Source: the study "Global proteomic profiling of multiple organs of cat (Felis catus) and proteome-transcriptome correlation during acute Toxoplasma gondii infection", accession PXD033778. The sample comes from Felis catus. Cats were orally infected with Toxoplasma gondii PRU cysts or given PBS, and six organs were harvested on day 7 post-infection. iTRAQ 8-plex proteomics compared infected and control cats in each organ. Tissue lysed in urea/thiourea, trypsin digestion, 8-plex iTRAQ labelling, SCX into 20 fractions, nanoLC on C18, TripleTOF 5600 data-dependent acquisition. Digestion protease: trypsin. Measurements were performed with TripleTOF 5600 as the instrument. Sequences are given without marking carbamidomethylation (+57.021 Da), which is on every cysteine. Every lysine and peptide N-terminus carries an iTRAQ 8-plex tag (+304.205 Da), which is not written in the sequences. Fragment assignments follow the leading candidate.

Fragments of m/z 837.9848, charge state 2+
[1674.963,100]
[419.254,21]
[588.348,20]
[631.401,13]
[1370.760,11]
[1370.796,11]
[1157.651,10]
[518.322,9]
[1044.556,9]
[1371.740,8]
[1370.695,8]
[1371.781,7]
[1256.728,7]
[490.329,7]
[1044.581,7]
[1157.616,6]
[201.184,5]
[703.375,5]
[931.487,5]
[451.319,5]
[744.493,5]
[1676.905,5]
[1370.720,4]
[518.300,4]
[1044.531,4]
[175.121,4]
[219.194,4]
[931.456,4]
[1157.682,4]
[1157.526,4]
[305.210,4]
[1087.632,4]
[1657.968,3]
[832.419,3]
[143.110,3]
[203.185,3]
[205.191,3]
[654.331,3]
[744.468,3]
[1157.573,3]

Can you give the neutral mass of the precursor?
Neutral mass: 1673.955 Da; formula: (m/z − 1.00728) × 2.

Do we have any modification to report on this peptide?
No, none to report.

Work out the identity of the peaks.
175.12,y1 +R
588.35,y6
703.38,y7 +D
832.42,y8 +E
931.49,y9 +V
1044.56,y10 +I
1157.65,y11 +L
1256.73,y12 +V
419.25,b1 +N
518.32,b2 +V
631.40,b3 +L
744.49,b4 +I
1087.63,b7 +VED
490.33,a2
1674.96,prec

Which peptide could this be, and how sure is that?
NVLIVEDVVGTGR (0.99)

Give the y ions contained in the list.
y1, y6, y7, y8, y9, y10, y11 and y12.

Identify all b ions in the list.
b1, b2, b3, b4 and b7.

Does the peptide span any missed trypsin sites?
No missed cleavages.